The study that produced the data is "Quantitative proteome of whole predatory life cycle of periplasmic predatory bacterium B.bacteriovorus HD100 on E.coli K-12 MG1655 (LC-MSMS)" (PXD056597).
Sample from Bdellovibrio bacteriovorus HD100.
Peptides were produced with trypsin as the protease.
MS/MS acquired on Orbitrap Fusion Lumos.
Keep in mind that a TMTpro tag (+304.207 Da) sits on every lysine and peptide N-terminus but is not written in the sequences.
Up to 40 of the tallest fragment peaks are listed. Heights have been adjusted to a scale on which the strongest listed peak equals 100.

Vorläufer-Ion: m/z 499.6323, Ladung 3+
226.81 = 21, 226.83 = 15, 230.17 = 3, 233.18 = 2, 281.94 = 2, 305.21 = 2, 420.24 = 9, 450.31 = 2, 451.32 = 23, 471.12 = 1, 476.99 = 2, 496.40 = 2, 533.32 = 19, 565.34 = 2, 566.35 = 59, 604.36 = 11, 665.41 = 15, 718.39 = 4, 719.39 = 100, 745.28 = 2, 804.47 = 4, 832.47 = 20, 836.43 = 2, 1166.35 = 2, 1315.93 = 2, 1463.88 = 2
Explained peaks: intact tag = 305.21, b1 = 420.24, y1 = 451.32, b2 = 533.32, y2 = 566.35, b3 = 604.36, y3 = 665.41, b4 = 719.39, a5 = 804.47, b5 = 832.47
Peptide: DLADLVDK (99%)
Calculated mass: 1495.8743 Da; Intensity explained: 80%; Bond coverage: 7 of 7; Protein: General secretion pathway protein D (gspD, Q6MMM9); Residues: 277-284; Species: Bdellovibrio bacteriovorus; Precursor neutral mass: 1495.875 Da; Order taken from the database: none